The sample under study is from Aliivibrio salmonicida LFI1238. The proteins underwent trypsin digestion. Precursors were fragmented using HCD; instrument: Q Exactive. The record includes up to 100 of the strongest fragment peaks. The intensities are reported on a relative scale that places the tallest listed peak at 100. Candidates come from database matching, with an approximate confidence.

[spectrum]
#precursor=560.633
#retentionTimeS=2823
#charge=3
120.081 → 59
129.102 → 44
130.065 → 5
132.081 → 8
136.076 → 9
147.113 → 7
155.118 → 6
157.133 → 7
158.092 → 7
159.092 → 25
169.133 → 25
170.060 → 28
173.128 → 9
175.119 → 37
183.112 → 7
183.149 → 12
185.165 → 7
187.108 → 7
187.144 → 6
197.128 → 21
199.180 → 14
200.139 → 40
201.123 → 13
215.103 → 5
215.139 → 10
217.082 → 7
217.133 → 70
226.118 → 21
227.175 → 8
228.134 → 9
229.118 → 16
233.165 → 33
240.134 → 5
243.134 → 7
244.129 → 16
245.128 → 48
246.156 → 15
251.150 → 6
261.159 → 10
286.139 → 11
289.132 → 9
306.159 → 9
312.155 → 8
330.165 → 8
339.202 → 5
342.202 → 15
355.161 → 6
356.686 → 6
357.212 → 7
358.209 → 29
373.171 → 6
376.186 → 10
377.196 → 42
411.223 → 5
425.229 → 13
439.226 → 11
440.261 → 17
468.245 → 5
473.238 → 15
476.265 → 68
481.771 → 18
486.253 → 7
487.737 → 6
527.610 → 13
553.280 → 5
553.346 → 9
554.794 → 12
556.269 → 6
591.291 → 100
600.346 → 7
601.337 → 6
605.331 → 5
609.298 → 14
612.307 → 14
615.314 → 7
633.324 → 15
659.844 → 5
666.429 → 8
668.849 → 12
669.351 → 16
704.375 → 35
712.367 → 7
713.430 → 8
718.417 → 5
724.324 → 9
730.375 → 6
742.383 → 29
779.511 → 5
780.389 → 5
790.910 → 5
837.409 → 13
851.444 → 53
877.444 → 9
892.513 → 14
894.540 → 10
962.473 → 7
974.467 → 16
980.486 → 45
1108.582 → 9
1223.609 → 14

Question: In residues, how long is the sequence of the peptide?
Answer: The peptide is 14 residues long.

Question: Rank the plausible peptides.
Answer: VPFLDKEFIDVAMR - 0.99

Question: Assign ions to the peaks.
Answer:
| m/z | ion |
|---|---|
| 120.08 | imm. F |
| 158.09 | y1-NH3+ |
| 169.13 | a2+ |
| 175.12 | y1+ |
| 197.13 | b2+ |
| 286.14 | int DVA |
| 289.13 | y2-NH3+ |
| 306.16 | y2+ |
| 355.16 | int DKE-H2O |
| 357.21 | int LDK |
| 358.21 | int PFL |
| 373.17 | int DKE |
| 376.19 | int FLD |
| 377.20 | y3+ |
| 473.24 | int PFLD |
| 476.27 | y4+ |
| 486.25 | int LDKE |
| 527.61 | y13+++ |
| 554.79 | y9++ |
| 591.29 | y5+ |
| 601.34 | int PFLDK |
| 612.31 | y10++ |
| 659.84 | y11-H2O++ |
| 668.85 | y11++ |
| 669.35 | y11++ isotope |
| 704.38 | y6+ |
| 730.38 | int PFLDKE |
| 742.38 | y12++ |
| 790.91 | y13++ |
| 851.44 | y7+ |
| 962.47 | y8-H2O+ |
| 980.49 | y8+ |
| 1108.58 | y9+ |
| 1223.61 | y10+ |
Likely also present: ILDILLPPAR/2 at m/z 560.86, with b2+ 227.18, y2+ 246.16, b3+ 342.20, y4+ 440.26, y5+ 553.35, y6+ 666.43, y7+ 779.51, y8+ 894.54